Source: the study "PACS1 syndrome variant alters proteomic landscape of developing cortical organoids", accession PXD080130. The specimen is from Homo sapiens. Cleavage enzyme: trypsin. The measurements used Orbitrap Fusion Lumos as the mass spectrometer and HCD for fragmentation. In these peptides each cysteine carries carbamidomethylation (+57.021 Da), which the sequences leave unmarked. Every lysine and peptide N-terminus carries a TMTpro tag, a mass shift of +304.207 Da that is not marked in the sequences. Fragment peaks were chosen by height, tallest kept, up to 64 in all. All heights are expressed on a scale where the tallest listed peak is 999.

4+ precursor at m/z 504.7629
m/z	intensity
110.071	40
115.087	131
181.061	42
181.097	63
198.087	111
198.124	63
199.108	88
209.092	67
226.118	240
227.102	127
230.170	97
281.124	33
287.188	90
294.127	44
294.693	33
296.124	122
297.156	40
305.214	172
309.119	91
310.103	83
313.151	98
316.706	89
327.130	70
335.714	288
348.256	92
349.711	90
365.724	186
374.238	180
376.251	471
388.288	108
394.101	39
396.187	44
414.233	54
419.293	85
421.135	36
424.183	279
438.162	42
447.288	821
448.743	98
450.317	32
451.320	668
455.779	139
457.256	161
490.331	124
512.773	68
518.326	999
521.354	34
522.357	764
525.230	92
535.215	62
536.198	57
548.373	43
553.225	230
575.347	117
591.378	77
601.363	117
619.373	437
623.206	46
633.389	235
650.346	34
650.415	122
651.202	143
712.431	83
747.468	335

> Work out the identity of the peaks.
m/z 451.320: y1
m/z 522.357: y2
m/z 650.415: y3
m/z 747.468: y4
m/z 374.238: y4^2+
m/z 376.251: b1
m/z 447.288: b2
m/z 518.326: b3
m/z 619.373: b4
m/z 633.389: y3-NH3
m/z 365.724: y4-NH3^2+
m/z 650.346: y9-H3PO4^2+
m/z 601.363: b4-H2O
m/z 348.256: a1
m/z 419.293: a2
m/z 490.331: a3
m/z 591.378: a4
m/z 181.097: int(TP-H2O)
m/z 198.124: int(PQ-CO)
m/z 199.108: int(TP)
m/z 209.092: int(PE-H2O)
m/z 226.118: int(PQ)
m/z 227.102: int(PE)
m/z 297.156: int(PQA)
m/z 394.101: int(PES[Phospho])
m/z 651.202: int(PES[Phospho]QE)
m/z 305.214: cleaved tag

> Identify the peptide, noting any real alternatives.
AAATPES[Phospho]QEPQAK - probable or AAAT[Phospho]PESQEPQAK - outside chance
Positional isomers that this scan does not fully resolve.

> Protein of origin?
MARCKS-related protein (MARCKSL1, P49006), residues 145 to 157.